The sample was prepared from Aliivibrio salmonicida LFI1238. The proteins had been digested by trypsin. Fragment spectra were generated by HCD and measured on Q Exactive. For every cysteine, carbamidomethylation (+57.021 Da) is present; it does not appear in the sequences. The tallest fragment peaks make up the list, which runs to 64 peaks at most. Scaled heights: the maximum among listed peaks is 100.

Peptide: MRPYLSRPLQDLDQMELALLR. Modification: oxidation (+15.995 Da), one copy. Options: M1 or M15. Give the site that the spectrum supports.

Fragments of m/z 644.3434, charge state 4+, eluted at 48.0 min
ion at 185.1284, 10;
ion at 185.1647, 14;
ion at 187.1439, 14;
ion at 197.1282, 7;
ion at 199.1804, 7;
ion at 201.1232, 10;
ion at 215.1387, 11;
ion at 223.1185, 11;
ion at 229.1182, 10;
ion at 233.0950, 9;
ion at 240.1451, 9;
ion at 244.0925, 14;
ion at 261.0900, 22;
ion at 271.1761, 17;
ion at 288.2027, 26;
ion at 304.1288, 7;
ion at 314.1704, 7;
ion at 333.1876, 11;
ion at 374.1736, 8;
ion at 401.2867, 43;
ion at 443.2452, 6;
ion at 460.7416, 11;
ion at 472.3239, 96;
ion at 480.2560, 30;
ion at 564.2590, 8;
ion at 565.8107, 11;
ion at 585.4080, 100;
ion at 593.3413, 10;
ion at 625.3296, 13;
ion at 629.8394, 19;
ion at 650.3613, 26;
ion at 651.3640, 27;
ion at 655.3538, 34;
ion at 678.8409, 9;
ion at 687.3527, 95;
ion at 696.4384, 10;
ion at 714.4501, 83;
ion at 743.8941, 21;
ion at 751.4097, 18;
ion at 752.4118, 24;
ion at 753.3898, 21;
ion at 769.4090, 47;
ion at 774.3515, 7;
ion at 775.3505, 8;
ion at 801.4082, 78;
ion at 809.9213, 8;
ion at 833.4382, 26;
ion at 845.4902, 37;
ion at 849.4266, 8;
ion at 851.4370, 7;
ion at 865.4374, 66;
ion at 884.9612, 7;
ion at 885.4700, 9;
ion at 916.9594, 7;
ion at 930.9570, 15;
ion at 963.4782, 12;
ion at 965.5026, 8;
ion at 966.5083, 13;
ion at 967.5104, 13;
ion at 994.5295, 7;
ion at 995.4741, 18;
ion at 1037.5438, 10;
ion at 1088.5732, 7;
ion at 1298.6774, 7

The evidence from b(11)^2 at 687.3527, b(13)^2 at 801.4082 and b(14)^2 at 865.4374 fits M1 and not M15. M[Oxidation]RPYLSRPLQDLDQMELALLR, with M1 as the site.

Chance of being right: 99%
Ions assigned: y(5) = 585.41, y(4) = 472.32, b(11)^2 = 687.35, y(6) = 714.45, b(13)^2 = 801.41, b(14)^2 = 865.44, y(3) = 401.29, y(7) = 845.49, y(2) = 288.20, int. ME = 261.09, b(12)^2 = 743.89, b(10)^2 = 629.84, b(16)^2 = 995.47, y(2)-17 = 271.18, b(15)^2 = 930.96, int. QD = 244.09, b(7)^2 = 460.74, b(9)^2 = 565.81, int. DL = 229.12, y(6)-18 = 696.44, int. LA = 185.13, int. LS = 201.12, b(2)-64 = 240.15, b(11)-17^2 = 678.84, int. ME-28 = 233.10, b(4) = 564.26, b(6)-17^2 = 374.17, int. ELA = 314.17, y(11)-18 = 1298.68, y(9) = 1088.57